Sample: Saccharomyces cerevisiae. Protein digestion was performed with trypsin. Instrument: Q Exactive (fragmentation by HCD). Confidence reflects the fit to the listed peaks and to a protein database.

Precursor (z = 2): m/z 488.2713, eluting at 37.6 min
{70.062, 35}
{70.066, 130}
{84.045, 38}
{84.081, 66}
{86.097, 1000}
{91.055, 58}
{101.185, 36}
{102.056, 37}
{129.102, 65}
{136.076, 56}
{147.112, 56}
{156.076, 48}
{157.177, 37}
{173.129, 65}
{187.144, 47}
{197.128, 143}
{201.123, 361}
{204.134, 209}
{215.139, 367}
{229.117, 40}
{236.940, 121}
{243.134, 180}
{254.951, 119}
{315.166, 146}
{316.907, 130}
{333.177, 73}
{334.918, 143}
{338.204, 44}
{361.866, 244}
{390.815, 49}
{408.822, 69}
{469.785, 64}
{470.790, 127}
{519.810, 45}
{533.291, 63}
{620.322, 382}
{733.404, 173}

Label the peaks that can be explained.
y1: 147.112
y2: 204.134
y3: 333.177
y5: 533.291
y6: 620.322
y7: 733.404
b2: 243.134
y1-H2O: 129.102
y3-H2O: 315.166
b3-H2O: 338.204
a1: 102.056
a2: 215.139
internal-LS-CO: 173.129
internal-LS: 201.123
E-H2O immonium: 84.045
K-NH3 immonium: 84.081
L/I immonium: 86.097

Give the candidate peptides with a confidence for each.
  ELLSSLEGK 99%

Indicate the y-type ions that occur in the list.
y1, y2, y3, y5, y6 and y7.

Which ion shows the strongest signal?
The ion observed at m/z 86.097 is L/I immonium. It represents the immonium ion of leucine or isoleucine.